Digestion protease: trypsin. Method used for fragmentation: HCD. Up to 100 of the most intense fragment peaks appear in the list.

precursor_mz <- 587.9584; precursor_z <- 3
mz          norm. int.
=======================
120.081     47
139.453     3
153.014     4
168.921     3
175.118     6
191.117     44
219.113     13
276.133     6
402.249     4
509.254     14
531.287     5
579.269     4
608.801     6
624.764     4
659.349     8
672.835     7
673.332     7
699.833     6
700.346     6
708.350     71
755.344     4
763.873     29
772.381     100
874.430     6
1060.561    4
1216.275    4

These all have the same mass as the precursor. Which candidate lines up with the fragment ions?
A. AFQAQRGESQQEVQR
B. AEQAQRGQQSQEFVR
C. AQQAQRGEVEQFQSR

Option A, AFQAQRGESQQEVQR.

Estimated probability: 99%
Annotated peaks: y13++ = 772.38; y12++ = 708.35; imm(F) = 120.08; a2 = 191.12; y13-NH3++ = 763.87; b2 = 219.11; y5 = 659.35; y11++ iso1 = 673.33; y11++ = 672.84; y10++ = 608.80; internal FQ = 276.13; y7 = 874.43; y1 = 175.12; y12-NH3++ = 699.83; y4 = 531.29; y3 = 402.25